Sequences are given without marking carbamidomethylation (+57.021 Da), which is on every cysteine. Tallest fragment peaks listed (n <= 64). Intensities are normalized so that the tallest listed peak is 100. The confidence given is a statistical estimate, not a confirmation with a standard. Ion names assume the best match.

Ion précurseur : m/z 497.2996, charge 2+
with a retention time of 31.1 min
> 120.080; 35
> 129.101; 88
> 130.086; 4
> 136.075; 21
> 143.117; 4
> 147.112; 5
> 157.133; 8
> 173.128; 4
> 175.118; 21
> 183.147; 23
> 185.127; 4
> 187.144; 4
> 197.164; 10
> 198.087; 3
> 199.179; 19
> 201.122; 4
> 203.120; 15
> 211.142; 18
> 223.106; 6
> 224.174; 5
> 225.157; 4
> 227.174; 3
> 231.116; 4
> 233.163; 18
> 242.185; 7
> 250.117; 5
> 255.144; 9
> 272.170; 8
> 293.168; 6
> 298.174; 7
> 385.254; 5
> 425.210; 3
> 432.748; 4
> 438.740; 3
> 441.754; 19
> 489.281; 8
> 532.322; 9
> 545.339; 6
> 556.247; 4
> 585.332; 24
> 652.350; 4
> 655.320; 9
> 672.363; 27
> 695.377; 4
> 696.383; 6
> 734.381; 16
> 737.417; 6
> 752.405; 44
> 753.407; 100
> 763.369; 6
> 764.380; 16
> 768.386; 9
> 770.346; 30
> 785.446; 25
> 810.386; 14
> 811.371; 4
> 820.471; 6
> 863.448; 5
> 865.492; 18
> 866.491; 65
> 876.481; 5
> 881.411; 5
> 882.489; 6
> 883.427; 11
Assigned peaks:
175.12 y1 +R
272.17 y2 +P
385.25 y3 +L
532.32 y4 +F
695.38 y5 +Y
752.41 y6 +G
865.49 y7 +L
242.19 b2 +KL
255.14 y2-NH3
224.17 b2-H2O
225.16 b2-NH3
120.08 imm(F)
136.08 imm(Y)
Possible sequences:
1. KLGYFLPR, 99%
Theoretical neutral mass: 992.5807 Da | Precursor error: +3.9 ppm | Matched intensity: 21% | Order not shown by the fragments: none

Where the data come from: Proteolysis was carried out with trypsin. Setup: Orbitrap Exploris 480, HCD.